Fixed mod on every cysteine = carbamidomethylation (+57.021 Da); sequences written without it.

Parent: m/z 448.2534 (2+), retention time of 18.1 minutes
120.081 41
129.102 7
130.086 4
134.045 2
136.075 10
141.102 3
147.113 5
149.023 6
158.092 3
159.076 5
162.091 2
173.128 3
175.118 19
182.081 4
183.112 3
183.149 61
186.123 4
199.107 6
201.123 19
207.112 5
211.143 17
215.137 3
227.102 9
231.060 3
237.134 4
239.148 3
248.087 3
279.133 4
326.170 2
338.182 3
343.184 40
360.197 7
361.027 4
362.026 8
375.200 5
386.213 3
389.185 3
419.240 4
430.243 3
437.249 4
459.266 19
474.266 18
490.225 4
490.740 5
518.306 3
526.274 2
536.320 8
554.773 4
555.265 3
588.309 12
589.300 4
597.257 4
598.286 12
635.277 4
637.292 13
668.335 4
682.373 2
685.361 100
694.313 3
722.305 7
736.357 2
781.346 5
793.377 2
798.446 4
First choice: PLPEVGQR
How sure: high
Modified residues: none; Chemical formula: C39H66N12O12; Theoretical neutral mass: 894.4923 Da; Error: -0.1 ppm; Intensity explained: 51%; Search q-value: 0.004; Precursor neutral mass: 894.492 Da; Order taken from the database: G6-Q7
Annotation:
120.081 41 unknown
129.102 7 unknown
130.086 4 unknown
134.045 2 unknown
136.075 10 unknown
141.102 3 unknown
147.113 5 unknown
149.023 6 unknown
158.092 3 y1-NH3
159.076 5 unknown
162.091 2 unknown
173.128 3 unknown
175.118 19 y1
182.081 4 unknown
183.112 3 unknown
183.149 61 a2
186.123 4 unknown
199.107 6 internal-PE-CO
201.123 19 unknown
207.112 5 unknown
211.143 17 b2
215.137 3 unknown
227.102 9 internal-PE
231.060 3 unknown
237.134 4 unknown
239.148 3 unknown
248.087 3 unknown
279.133 4 unknown
326.170 2 internal-PEV
338.182 3 unknown
343.184 40 y6^2
360.197 7 y3
361.027 4 unknown
362.026 8 unknown
375.200 5 unknown
386.213 3 unknown
389.185 3 unknown
419.240 4 unknown
430.243 3 unknown
437.249 4 unknown
459.266 19 y4
474.266 18 unknown
490.225 4 unknown
490.740 5 unknown
518.306 3 unknown
526.274 2 unknown
536.320 8 unknown
554.773 4 unknown
555.265 3 unknown
588.309 12 y5
589.300 4 unknown
597.257 4 unknown
598.286 12 unknown
635.277 4 unknown
637.292 13 unknown
668.335 4 y6-NH3
682.373 2 unknown
685.361 100 y6
694.313 3 unknown
722.305 7 unknown
736.357 2 unknown
781.346 5 unknown
793.377 2 unknown
798.446 4 y7

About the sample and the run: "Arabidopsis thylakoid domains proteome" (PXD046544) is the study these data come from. The analysed material came from Arabidopsis thaliana. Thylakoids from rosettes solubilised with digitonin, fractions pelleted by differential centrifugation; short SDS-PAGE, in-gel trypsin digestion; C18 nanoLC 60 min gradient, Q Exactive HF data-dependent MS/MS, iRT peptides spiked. Experimental condition: strain: Col-0; genotype: wild type; material: thylakoid stroma lamellae fraction. Protein digestion was performed with trypsin. Fragmentation method: HCD.